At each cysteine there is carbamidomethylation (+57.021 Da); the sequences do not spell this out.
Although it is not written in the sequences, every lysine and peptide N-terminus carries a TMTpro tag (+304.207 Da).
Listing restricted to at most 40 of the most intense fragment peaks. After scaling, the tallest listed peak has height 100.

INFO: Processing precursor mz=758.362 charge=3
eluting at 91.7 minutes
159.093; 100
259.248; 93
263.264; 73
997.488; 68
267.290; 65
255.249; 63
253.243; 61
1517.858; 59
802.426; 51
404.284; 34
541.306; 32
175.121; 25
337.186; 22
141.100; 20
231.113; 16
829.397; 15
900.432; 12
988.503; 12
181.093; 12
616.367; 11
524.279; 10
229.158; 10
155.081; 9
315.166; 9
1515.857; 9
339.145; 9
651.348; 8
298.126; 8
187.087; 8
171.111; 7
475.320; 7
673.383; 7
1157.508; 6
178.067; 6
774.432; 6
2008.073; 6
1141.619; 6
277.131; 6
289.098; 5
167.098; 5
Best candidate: VPDGEWQCPACQPPTAR, 0.99
Modified residues: only the fixed ones | Molecular formula: C91[13C]7H150N26[15N]2O30S2 | Monoisotopic mass: 2272.0690 Da | Explained intensity: 40% | Bond coverage: 11 of 16 | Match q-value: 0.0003 | Cleavage: one end was not made by the enzyme | Residues whose order the peaks leave open: P2-D3, C11-Q12, P13-A16
Fragment assignments:
175.121  y1
541.306  y5
829.397  y7
900.432  y8
997.488  y9
1157.508  y10
404.284  b1
616.367  b3
673.383  b4
802.426  b5
988.503  b6
524.279  y5-NH3
651.348  y6-H2O
774.432  a5
159.093  imm. W

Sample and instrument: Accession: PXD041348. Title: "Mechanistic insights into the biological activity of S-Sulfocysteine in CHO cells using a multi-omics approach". Sample source (organism): Cricetulus griseus. Recorded for this sample: run type: fraction series; strain: CHO-K1 GS; material: cells; extract: tryptic peptides, high pH reversed-phase fraction; fraction: fraction 2. Digested with trypsin. Measurements were performed with timsTOF Pro as the instrument.